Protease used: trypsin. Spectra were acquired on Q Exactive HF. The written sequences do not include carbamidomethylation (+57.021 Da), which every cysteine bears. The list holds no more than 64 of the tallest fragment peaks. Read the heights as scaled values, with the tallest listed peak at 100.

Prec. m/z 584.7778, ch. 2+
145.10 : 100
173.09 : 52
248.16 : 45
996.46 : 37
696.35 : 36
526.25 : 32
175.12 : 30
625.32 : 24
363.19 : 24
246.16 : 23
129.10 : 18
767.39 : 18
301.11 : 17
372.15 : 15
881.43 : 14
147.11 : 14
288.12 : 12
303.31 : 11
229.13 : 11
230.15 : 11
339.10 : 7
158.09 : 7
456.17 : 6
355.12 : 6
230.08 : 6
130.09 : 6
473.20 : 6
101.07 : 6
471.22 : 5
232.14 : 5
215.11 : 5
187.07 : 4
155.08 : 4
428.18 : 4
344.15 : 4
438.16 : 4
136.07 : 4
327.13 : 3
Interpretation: TADNAAVYDTK, 0.99
Mods: none
Calculated mass: 1167.5408 Da
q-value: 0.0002
Observed mass: 1167.541 Da
Stretches of unproven order: T1-A2
Fragment ions:
* 147.11 = y1
* 248.16 = y2
* 363.19 = y3
* 526.25 = y4
* 625.32 = y5
* 696.35 = y6
* 767.39 = y7
* 881.43 = y8
* 996.46 = y9
* 173.09 = b2
* 288.12 = b3
* 473.20 = b5
* 129.10 = y1-18
* 130.09 = y1-17
* 230.15 = y2-18
* 155.08 = b2-18
* 456.17 = b5-17
* 145.10 = a2
* 187.07 = internal AD
* 230.08 = internal DN
* 301.11 = internal ADN
* 372.15 = internal ADNA
* 136.07 = imm(Y)